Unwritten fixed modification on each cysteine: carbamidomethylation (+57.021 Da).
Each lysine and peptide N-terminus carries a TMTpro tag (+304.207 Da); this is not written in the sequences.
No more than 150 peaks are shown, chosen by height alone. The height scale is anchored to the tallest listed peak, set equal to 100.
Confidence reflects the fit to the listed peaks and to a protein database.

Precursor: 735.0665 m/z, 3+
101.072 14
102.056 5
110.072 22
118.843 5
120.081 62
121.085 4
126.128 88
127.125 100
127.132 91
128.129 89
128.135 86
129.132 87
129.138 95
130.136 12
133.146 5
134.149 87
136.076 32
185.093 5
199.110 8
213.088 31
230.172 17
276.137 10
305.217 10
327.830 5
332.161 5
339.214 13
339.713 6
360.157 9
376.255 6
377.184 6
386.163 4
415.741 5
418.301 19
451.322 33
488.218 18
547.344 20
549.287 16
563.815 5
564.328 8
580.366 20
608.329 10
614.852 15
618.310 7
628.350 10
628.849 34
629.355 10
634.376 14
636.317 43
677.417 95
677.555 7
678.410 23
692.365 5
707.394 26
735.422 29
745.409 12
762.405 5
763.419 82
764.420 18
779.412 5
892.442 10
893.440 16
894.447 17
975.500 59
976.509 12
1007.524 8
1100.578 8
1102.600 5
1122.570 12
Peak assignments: 451.322 = y1; 580.366 = y2; 677.417 = y3; 339.214 = y3++; 614.852 = y7++; 418.301 = b1; 547.344 = b2; 634.376 = b3; 763.419 = b4; 975.500 = b6; 1122.570 = b7; 745.409 = b4-H2O; 735.422 = a4; 185.093 = PD-CO internal; 213.088 = PD internal; 276.137 = FQ internal; 360.157 = PDF internal; 488.218 = PDFQ internal; 101.072 = Q immonium; 102.056 = E immonium; 120.081 = F immonium; 136.076 = Y immonium; 305.217 = whole tag; 126.128 = reporter ion; 127.125 = reporter ion; 127.132 = reporter ion; 128.129 = reporter ion; 128.135 = reporter ion; 129.132 = reporter ion; 129.138 = reporter ion; 130.136 = reporter ion; 133.146 = reporter ion; 134.149 = reporter ion; 121.085 = F immonium 13C; 339.713 = y3++ 13C; 764.420 = b4 13C; 976.509 = b6 13C
Proposed sequence: LESEPDFQYIPEK
Estimated probability: 99%
Modifications: only the fixed ones; Calculated monoisotopic mass: 2202.1705 Da; Precursor mass error: +3.2 ppm; Bonds covered: 9 of 12; Protein: Tyrosine-protein phosphatase non-receptor type 4 (Ptpn4, Q9WU22); Measured neutral mass: 2202.178 Da; Order not shown by the fragments: P5-D6, Q8-I10

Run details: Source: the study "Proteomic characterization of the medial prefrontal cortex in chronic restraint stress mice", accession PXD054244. In terms of species, the sample is from Mus musculus. Proteins were subjected to digestion with trypsin. Measurements were performed with Orbitrap Fusion Lumos as the instrument.